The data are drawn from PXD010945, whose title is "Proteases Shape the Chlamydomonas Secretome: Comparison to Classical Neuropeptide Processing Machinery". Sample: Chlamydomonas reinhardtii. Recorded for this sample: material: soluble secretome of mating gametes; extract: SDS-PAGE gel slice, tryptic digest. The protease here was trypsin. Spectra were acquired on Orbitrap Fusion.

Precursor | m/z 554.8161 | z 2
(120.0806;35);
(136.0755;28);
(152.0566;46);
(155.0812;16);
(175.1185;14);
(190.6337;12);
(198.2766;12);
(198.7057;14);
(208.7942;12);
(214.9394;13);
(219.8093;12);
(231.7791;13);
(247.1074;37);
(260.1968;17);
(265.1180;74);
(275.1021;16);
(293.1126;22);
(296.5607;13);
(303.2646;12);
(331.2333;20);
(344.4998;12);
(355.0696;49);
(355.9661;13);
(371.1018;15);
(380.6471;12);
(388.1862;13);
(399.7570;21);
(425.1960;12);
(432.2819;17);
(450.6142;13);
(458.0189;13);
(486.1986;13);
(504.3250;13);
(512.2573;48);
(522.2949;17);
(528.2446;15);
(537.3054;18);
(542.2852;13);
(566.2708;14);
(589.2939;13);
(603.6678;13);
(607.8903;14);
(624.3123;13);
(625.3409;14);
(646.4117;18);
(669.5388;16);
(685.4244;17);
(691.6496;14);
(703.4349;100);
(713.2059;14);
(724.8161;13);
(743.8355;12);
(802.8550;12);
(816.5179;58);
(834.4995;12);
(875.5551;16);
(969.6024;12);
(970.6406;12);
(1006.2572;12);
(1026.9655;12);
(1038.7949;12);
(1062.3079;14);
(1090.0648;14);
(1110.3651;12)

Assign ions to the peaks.
136.0755 -> imm(Y), 260.1968 -> y2, 265.1180 -> a2, 275.1021 -> b2-18, 293.1126 -> b2, 331.2333 -> y3, 388.1862 -> b3-18, 399.7570 -> y8-18^2, 432.2819 -> y4, 646.4117 -> y6, 685.4244 -> y7-18, 703.4349 -> y7, 816.5179 -> y8

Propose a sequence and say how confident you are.
EYLGTITAIK [99%]

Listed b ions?
b2.

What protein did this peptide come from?
Intraflagellar transport protein 144 (IFT144, A9XPA7), residues 438 to 447.

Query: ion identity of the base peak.
The ion observed at m/z 703.4349 is y7. It represents the last 7 residues (GTITAIK), charge 1+.